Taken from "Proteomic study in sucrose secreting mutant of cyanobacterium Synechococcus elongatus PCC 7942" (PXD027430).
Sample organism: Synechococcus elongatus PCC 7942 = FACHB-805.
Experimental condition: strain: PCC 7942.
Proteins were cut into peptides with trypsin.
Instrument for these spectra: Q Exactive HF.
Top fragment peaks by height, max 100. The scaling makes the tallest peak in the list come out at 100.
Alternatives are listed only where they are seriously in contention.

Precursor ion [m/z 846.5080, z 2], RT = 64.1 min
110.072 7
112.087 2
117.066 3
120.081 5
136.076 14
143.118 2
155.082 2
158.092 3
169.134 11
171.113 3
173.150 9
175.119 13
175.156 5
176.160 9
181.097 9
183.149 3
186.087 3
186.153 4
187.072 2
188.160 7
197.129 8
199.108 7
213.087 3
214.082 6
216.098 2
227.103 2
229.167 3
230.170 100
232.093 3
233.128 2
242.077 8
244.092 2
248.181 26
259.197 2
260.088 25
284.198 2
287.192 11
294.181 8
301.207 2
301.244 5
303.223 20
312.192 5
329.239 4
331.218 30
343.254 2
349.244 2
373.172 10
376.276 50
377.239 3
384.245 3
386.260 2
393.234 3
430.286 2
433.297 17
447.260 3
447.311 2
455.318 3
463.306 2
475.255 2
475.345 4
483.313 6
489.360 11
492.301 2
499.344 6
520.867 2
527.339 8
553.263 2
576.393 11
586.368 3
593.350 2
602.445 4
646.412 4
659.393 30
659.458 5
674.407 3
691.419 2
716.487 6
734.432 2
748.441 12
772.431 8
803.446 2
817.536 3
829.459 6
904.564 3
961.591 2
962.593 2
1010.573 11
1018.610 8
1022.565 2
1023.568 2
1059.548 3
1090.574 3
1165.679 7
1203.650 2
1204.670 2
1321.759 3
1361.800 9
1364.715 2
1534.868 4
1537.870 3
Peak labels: y(1) +K[TMT6plex] at 376.28 | y(2) +L at 489.36 | y(3) +L at 602.45 | y(5) +GG at 716.49 | y(6) +T at 817.54 | y(7) +S at 904.56 | y(8) +G at 961.59 | y(9) +G at 1018.61 | y(10) +F at 1165.68 | y(12) +PV at 1361.80 | b(1) +[TMT6plex]-T at 331.22 | b(3) +PV at 527.34 | b(4) +F at 674.41 | b(10) at 1090.57 | b(11) +L at 1203.65 | a(1) at 303.22 | a(3) at 499.34 | a(4) at 646.41 | internal TGG at 216.10 | internal GLL at 284.20 | imm F at 120.08 | intact tag at 230.17 | y(8) M+1 at 962.59
Putative IDs:
1. [TMT6plex]-TPVFGGSTGGLLK[TMT6plex], confident, 99%
Mods: a TMT 6/10/11-plex tag on the N-terminus and a TMT 6/10/11-plex tag on K13
Molecular formula: C72[13C]8H132N16[15N]2O21
Theoretical neutral mass: 1691.0024 Da
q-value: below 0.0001
Measured neutral mass: 1691.001 Da
Order not fixed by the main ion series: P2-V3